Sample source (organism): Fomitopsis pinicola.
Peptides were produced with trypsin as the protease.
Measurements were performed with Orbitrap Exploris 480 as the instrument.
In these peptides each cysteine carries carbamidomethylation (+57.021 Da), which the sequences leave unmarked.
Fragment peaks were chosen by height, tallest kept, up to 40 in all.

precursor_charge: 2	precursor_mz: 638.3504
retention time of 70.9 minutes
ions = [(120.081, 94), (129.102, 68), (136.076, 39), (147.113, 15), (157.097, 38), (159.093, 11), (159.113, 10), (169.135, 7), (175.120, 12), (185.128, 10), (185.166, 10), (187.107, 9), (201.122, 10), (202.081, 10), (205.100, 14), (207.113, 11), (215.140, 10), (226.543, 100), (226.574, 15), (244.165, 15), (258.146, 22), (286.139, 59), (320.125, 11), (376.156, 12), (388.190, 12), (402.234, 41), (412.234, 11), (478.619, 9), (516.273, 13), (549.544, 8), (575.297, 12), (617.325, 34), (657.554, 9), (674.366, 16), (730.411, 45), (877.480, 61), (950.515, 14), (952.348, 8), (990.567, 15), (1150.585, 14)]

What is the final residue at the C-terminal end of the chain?
Residue: lysine (K).

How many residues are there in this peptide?
Peptide length = 12 residues.

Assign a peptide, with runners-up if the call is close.
#1 GDLLFLTNPSAK: 99%

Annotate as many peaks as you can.
y1 = 147.113; y4 = 402.234; y5 = 516.273; y6 = 617.325; y7 = 730.411; y8 = 877.480; y9 = 990.567; b3 = 286.139; y1-H2O = 129.102; y2-NH3 = 201.122; a3 = 258.146; LT internal = 215.140; Imm-F = 120.081
Looks chimeric with: GVTMDGGFAEYIVYHQK, 3+, precursor 638.97. Ions: b2 = 157.097; y3 = 412.234; y4 = 575.297; y5 = 674.366; y7 = 950.515; y9 = 1150.585